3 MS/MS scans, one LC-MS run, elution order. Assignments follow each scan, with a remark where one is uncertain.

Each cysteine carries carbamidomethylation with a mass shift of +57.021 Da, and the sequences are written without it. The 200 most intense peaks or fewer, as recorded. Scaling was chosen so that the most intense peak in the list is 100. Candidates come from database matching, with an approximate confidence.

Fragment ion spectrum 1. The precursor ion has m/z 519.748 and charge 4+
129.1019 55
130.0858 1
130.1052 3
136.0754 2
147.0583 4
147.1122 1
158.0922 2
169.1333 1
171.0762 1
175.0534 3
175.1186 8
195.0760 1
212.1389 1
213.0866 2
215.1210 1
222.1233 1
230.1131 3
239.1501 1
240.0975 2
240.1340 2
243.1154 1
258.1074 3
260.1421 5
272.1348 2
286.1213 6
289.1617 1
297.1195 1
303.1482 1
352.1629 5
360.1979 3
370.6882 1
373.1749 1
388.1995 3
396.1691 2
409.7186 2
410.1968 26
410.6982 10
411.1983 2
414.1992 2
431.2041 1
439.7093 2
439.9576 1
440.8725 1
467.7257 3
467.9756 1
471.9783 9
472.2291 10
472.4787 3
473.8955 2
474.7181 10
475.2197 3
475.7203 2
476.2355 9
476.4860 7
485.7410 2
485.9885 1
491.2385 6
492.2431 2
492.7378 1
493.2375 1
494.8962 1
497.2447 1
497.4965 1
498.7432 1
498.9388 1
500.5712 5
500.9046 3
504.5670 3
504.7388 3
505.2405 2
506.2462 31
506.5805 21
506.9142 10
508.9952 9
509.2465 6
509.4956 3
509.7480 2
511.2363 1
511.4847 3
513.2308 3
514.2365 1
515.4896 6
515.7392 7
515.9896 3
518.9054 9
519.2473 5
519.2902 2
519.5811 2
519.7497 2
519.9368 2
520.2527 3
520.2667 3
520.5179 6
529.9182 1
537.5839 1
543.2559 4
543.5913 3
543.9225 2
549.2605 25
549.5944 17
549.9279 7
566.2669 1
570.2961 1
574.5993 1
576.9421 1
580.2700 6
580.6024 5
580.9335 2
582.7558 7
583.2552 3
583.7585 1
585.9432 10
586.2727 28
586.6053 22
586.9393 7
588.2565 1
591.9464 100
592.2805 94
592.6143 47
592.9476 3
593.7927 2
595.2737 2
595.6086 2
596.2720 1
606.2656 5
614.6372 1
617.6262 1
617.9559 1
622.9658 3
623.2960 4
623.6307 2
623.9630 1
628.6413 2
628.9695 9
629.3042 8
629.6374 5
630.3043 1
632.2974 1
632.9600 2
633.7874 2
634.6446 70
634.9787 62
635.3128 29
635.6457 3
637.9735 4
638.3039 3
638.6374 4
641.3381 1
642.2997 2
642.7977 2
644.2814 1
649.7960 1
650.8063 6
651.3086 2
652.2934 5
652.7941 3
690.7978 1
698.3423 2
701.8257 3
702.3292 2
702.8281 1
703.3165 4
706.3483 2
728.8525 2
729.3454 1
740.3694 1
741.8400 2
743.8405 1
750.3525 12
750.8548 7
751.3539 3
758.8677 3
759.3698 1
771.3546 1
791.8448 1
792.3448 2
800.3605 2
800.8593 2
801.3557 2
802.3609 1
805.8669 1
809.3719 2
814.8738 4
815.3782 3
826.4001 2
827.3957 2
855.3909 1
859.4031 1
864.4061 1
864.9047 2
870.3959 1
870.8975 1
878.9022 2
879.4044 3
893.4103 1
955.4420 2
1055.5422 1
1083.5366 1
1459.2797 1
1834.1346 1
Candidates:
  [Carbamyl]-MKQEPVRSEEGRDMANR (secure, 99%)
Ions assigned: 147.0583 [a1]; 158.0922 [y1-NH3]; 175.0534 [b1]; 175.1186 [y1]; 230.1131 [int(QE-CO)]; 240.0975 [int(QE-H2O)]; 258.1074 [int(QE)]; 272.1348 [y2-NH3]; 286.1213 [b2-NH3]; 289.1617 [y2]; 303.1482 [b2]; 360.1979 [y3]; 373.1749 [y6-NH3++]; 410.1968 [y7++]; 410.6982 [y7++ isotope]; 411.1983 [y7++ 2nd isotope]; 431.2041 [b3]; 440.8725 [y11+++]; 473.8955 [y12+++]; 474.7181 [y8++]; 475.2197 [y8++ isotope]; 475.7203 [y8++ 2nd isotope]; 476.2355 [y16++++]; 476.4860 [y16++++ isotope]; 491.2385 [y4]; 492.2431 [y4 isotope]; 506.2462 [y13+++]; 506.5805 [y13+++ isotope]; 506.9142 [y13+++ 2nd isotope]; 515.4896 [precursor-NH3++++]; 515.7392 [precursor-NH3++++ isotope]; 515.9896 [precursor-NH3++++ 2nd isotope]; 519.7497 [precursor++++]; 549.2605 [y14+++]; 549.5944 [y14+++ isotope]; 549.9279 [y14+++ 2nd isotope]; 582.7558 [y10++]; 583.2552 [y10++ isotope]; 583.7585 [y10++ 2nd isotope]; 588.2565 [y5-H2O]; 591.9464 [y15+++]; 592.2805 [y15+++ isotope]; 592.6143 [y15+++ 2nd isotope]; 592.9476 [y15+++ 3rd isotope]; 606.2656 [y5]; 634.6446 [y16+++]; 634.9787 [y16+++ isotope]; 635.3128 [y16+++ 2nd isotope]; 635.6457 [y16+++ 3rd isotope]; 652.2934 [y11-NH3++]; 652.7941 [y11-NH3++ isotope]; 698.3423 [int(PVRSEE)]; 701.8257 [y12-NH3++]; 702.3292 [y12-NH3++ isotope]; 702.8281 [y12-NH3++ 2nd isotope]; 750.3525 [y13-NH3++]; 750.8548 [y13-NH3++ isotope]; 751.3539 [y13-NH3++ 2nd isotope]; 758.8677 [y13++]; 759.3698 [y13++ isotope]; 814.8738 [y14-NH3++]; 815.3782 [y14-NH3++ isotope]; 878.9022 [y15-NH3++]; 879.4044 [y15-NH3++ isotope]

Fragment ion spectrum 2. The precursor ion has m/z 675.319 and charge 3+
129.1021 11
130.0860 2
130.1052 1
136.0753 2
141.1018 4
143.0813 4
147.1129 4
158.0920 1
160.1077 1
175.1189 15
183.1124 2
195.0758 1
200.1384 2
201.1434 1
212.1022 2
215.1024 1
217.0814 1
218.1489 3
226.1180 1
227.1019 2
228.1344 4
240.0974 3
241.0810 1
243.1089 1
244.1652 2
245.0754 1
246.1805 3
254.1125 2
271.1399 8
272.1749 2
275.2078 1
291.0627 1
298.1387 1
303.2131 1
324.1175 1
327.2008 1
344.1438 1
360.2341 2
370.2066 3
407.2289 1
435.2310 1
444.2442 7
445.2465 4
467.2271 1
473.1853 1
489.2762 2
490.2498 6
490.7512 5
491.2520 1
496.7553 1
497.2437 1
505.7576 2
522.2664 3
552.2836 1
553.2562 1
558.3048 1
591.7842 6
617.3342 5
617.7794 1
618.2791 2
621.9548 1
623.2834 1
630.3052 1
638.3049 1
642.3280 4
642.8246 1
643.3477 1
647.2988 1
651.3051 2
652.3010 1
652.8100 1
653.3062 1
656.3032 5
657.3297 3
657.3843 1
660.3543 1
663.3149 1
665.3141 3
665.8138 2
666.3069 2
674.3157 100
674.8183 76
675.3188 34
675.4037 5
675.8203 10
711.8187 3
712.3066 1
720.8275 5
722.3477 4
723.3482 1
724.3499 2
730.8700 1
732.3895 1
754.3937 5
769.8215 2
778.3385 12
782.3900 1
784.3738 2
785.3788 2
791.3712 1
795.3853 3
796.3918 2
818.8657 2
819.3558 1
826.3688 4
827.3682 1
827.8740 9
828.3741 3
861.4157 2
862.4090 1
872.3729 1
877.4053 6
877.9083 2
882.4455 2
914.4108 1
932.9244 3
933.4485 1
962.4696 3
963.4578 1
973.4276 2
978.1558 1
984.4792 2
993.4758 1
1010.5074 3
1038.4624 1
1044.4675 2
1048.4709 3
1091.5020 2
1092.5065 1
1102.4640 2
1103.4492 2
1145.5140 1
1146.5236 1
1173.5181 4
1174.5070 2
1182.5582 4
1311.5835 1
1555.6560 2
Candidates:
  [Carbamyl]-VQVVDEEGDQQHQEGKR (secure, 99%)
Ions assigned: 143.0813 [b1]; 158.0920 [y1-NH3]; 175.1189 [y1]; 200.1384 [int(QV-CO)]; 215.1024 [int(VD)]; 217.0814 [int(DE-CO)]; 228.1344 [int(QV)]; 245.0754 [int(DE)]; 254.1125 [b2-NH3]; 271.1399 [b2]; 303.2131 [y2]; 327.2008 [int(QVV)]; 344.1438 [int(VDE)]; 360.2341 [y3]; 370.2066 [b3]; 473.1853 [int(VDEE)]; 489.2762 [y4]; 496.7553 [y8-H2O++]; 497.2437 [y8-NH3++]; 505.7576 [y8++]; 591.7842 [y10++]; 617.3342 [y5]; 647.2988 [y11-H2O++]; 656.3032 [y11++]; 675.3188 [precursor+++]; 711.8187 [y12-H2O++]; 712.3066 [y12-NH3++]; 720.8275 [y12++]; 754.3937 [y6]; 769.8215 [y13-NH3++]; 778.3385 [y13++]; 818.8657 [y14-H2O++]; 819.3558 [y14-NH3++]; 827.8740 [y14++]; 828.3741 [y14++ isotope]; 877.4053 [y15++]; 877.9083 [y15++ isotope]; 882.4455 [y7]; 932.9244 [y16-NH3++]; 993.4758 [y8-NH3]; 1010.5074 [y8]; 1182.5582 [y10]; 1555.6560 [y13]

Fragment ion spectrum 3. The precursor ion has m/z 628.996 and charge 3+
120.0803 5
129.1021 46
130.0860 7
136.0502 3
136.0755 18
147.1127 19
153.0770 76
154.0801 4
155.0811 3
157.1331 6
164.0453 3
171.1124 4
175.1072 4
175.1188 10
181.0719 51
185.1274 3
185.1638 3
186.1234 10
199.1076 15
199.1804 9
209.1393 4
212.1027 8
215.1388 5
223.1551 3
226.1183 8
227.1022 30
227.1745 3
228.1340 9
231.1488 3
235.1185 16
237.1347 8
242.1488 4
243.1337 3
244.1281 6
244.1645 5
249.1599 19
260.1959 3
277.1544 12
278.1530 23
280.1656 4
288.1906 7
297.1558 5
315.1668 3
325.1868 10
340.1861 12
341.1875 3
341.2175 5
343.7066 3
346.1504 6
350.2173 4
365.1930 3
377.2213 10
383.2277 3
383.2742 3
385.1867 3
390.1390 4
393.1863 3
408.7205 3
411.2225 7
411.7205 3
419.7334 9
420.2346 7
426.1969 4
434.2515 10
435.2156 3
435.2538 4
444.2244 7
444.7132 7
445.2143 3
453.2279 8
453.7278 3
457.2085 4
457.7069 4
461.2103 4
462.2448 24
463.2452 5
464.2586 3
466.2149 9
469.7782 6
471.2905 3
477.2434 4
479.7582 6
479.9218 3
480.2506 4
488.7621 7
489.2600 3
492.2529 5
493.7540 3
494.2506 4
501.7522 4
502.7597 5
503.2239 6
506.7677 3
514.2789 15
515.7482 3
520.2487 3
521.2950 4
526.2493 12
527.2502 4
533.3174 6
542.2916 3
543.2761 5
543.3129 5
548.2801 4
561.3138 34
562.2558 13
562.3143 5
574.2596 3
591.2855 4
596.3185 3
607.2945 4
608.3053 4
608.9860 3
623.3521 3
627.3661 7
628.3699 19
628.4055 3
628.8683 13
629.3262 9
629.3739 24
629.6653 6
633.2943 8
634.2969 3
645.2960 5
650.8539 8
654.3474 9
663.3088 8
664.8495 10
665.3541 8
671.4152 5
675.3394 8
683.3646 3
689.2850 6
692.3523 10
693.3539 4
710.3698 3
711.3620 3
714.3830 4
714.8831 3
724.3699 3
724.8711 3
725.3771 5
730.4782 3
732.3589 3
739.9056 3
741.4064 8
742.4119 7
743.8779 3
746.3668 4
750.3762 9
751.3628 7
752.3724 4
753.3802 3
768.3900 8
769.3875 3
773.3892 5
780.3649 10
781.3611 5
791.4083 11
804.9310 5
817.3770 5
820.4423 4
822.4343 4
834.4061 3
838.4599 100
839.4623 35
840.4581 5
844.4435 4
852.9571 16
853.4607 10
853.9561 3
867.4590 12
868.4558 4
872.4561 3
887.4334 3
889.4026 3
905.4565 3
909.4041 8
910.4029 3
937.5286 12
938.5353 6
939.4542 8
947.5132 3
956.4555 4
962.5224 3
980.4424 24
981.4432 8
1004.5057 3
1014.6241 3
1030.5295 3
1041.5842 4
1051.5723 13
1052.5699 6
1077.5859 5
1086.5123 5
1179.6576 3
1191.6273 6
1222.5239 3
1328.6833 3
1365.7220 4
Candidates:
  HPELADK[Carbamyl]NVPNLHVMK (uncertain, 50%)
  [Carbamyl]-HPELADKNVPNLHVMK (uncertain, 45%)
Ions assigned for the first candidate: 129.1021 [y1-H2O]; 130.0860 [y1-NH3]; 147.1127 [y1]; 235.1185 [b2]; 278.1530 [y2]; 325.1868 [int(PNL)]; 340.1861 [int(PEL)]; 341.1875 [int(PEL) isotope]; 346.1504 [b3-H2O]; 350.2173 [int(LHV)]; 365.1930 [int(NLH)]; 377.2213 [y3]; 411.2225 [y7-NH3++]; 411.7205 [y7-NH3++ isotope]; 419.7334 [y7++]; 420.2346 [y7++ isotope]; 462.2448 [int(PNLH)]; 463.2452 [int(PNLH) isotope]; 464.2586 [int(NLHV)]; 466.2149 [b8-NH3++]; 477.2434 [b4]; 514.2789 [y4]; 515.7482 [b9-NH3++]; 526.2493 [int(PELAD)]; 527.2502 [int(PELAD) isotope]; 548.2801 [b5]; 561.3138 [int(PNLHV)]; 562.3143 [int(PNLHV) isotope]; 627.3661 [y5]; 645.2960 [b6-H2O]; 663.3088 [b6]; 692.3523 [int(PNLHVM)]; 693.3539 [int(PNLHVM) isotope]; 741.4064 [y6]; 742.4119 [y6 isotope]; 746.3668 [b13-NH3++]; 817.3770 [b7-NH3]; 834.4061 [b7]; 838.4599 [y7]; 839.4623 [y7 isotope]; 840.4581 [y7 2nd isotope]; 937.5286 [y8]; 938.5353 [y8 isotope]; 1051.5723 [y9]; 1052.5699 [y9 isotope]

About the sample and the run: Organism(s): Homo sapiens. Proteolysis: trypsin. Fragmentation method: HCD.